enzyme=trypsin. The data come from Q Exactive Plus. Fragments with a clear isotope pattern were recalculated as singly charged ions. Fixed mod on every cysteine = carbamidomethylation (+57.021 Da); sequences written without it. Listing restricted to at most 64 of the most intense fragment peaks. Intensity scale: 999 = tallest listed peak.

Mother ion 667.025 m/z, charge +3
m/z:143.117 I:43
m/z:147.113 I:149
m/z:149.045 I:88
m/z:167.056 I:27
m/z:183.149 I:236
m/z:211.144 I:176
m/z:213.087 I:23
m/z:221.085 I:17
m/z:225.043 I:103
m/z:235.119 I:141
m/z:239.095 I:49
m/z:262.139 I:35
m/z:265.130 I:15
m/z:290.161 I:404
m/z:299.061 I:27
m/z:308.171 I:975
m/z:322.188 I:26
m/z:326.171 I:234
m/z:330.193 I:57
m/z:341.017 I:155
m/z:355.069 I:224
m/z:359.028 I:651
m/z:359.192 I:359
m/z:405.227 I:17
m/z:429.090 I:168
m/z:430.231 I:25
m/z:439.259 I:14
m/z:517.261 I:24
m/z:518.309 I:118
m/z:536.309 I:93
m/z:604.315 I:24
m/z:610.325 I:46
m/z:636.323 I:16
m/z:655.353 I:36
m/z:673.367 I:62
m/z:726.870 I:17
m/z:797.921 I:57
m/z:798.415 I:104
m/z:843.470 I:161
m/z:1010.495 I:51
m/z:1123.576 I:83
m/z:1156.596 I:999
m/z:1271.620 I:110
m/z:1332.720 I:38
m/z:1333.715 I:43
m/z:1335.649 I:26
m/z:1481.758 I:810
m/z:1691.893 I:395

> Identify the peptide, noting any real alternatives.
AVHPLPIDPTGRVESAPDK
Probability: 99%

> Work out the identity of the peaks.
143.117 is a2; 147.113 is y1; 183.149 is internal PL-CO; 211.144 is internal PL; 213.087 is internal DP; 235.119 is internal HP; 262.139 is y2; 290.161 is b3-H2O; 308.171 is b3; 326.171 is internal PID; 359.192 is y3; 405.227 is b4; 430.231 is y4; 517.261 is y5; 518.309 is b5; 536.309 is internal PLPID; 610.325 is y17 3+; 797.921 is y15 2+; 843.470 is b8; 1156.596 is y11; 1271.620 is y12; 1481.758 is y14; 1691.893 is y16